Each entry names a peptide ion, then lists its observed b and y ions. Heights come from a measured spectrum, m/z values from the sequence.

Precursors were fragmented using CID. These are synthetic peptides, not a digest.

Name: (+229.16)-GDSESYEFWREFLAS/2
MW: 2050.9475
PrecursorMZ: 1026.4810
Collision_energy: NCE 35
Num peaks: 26
402.2186 24 b2+
454.7349 2 y7++
489.2506 3 b3+
618.2932 14 b4+
705.3253 9 b5+
722.3832 7 y6+
743.8436 16 b10++
808.3649 21 b11++
868.3886 31 b6+
881.8992 27 b12++
883.3889 1 y14++
908.4625 11 y7+
938.4412 78 b13++
973.9597 100 b14++
997.4312 34 b7+
1055.5309 21 y8+
1144.4996 27 b8+
1184.5735 6 y9+
1330.5789 10 b9+
1347.6368 8 y10+
1434.6688 18 y11+
1563.7114 3 y12+
1615.7227 1 b11+
1650.7434 25 y13+
1762.7910 1 b12+
1765.7704 2 y14+

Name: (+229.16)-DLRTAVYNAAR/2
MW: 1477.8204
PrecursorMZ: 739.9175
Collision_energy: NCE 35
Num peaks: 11
345.1971 4 b1+
567.8226 100 y10++
581.8245 2 b8++
594.2994 1 y5+
617.3431 2 b9++
652.8616 5 b10++
693.3679 1 y6+
764.4050 1 y7+
865.4526 4 y8+
1134.6378 3 y10+
1304.7161 3 b10+

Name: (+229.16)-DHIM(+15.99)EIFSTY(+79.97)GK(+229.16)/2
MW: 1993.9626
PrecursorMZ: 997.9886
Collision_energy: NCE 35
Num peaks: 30
345.1971 89 b1+
376.2757 55 y1+
433.2972 30 y2+
482.2561 41 b2+
506.2411 9 y6++
562.7831 3 y7++
566.2889 2 b7++
595.3401 70 b3+
660.3288 10 b9++
676.3268 80 y3+
700.8221 8 y9++
742.3755 30 b4+
757.3642 14 y10++
777.3745 49 y4+
781.8436 5 b10++
810.3544 13 b11++
825.8936 29 y11++
864.4066 100 y5+
871.4181 85 b5+
984.5022 73 b6+
1011.4750 100 y6+
1124.5591 46 y7+
1131.5706 77 b7+
1218.6027 20 b8+
1253.6017 13 y8+
1319.6503 17 b9+
1400.6371 39 y9+
1513.7211 18 y10+
1619.7014 16 b11+
1650.7800 64 y11+